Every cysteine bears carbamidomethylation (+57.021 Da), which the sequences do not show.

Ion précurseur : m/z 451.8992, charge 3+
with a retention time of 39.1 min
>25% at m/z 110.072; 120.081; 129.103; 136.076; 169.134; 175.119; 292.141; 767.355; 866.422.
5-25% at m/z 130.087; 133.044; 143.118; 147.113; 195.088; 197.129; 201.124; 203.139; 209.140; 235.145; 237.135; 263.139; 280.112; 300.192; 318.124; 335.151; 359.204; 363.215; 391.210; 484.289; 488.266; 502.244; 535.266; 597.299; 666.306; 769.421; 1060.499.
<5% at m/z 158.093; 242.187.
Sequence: PVPGHVTMSICR
Confidence: 0.99
Modifications: only the fixed ones
Share of listed intensity explained: 69%
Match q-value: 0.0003
Measured neutral mass: 1352.676 Da
Fragment assignments: immonium H at 110.072 | immonium C(cam) at 133.044 | y1-NH3+ at 158.093 | a2+ at 169.134 | y1+ at 175.119 | GH internal at 195.088 | b2+ at 197.129 | VT internal at 201.124 | HV-CO internal at 209.140 | HV internal at 237.135 | PGH internal at 292.141 | y2-NH3+ at 318.124 | y2+ at 335.151 | VPGH internal at 391.210 | b5+ at 488.266 | y8++ at 502.244 | y4+ at 535.266 | y5+ at 666.306 | y6+ at 767.355 | y7+ at 866.422 | y9+ at 1060.499

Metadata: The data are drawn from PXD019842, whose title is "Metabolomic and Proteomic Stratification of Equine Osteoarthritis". Organism of origin: Equus caballus. Recorded for this sample: material: synovial fluid; extract: ProteoMiner depleted. Digest: trypsin. Run on Q Exactive.